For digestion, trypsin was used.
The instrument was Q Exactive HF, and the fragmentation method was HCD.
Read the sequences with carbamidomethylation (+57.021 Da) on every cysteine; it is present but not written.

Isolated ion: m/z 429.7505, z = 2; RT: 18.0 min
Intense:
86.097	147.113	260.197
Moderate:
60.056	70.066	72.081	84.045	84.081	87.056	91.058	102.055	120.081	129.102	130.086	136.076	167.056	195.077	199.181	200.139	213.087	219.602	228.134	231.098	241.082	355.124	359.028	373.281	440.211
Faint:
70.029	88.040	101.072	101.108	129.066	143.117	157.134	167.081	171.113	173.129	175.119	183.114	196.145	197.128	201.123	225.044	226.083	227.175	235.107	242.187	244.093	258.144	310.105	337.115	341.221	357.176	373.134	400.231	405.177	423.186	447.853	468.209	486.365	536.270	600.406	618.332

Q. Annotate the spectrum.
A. 147.113 is y1 +K; 260.197 is y2 +L; 373.281 is y3 +I; 486.365 is y4 +I; 600.406 is y5 +N; 373.134 is b3 +EEN; 129.102 is y1-H2O; 130.086 is y1-NH3; 242.187 is y2-H2O; 241.082 is b2-H2O; 355.124 is b3-H2O; 468.209 is b4-H2O; 102.055 is a1; 231.098 is a2; 341.221 is internal NII; 357.176 is internal ENI; 84.045 is immonium E-H2O; 84.081 is immonium K-NH3; 86.097 is immonium L/I; 87.056 is immonium N; 101.108 is immonium K

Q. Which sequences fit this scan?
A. EENIILK (99%)

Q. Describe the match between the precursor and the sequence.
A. Error +0.7 ppm vs. calculated m/z 429.7502.

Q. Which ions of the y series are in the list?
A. y1, y2, y3, y4 and y5.